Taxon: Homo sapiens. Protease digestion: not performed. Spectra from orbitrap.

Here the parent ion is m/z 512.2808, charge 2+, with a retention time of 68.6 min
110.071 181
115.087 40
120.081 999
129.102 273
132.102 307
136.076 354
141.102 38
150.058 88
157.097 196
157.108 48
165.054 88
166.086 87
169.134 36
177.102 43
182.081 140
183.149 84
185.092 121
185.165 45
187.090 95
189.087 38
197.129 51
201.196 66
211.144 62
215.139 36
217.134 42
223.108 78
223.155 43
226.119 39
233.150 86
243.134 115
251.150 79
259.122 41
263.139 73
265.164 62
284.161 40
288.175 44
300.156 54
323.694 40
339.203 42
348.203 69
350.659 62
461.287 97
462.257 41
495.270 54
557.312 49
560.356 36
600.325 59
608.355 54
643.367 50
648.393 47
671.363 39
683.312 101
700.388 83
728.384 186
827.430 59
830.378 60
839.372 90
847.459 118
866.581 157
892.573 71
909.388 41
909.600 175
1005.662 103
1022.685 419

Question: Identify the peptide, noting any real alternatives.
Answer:
- SPLKMFSTL [highly likely]

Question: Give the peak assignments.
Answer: 132.102 = y1, 233.150 = y2, 185.092 = b2, 557.312 = b5, 215.139 = y2-H2O, 157.097 = a2, 120.081 = immonium F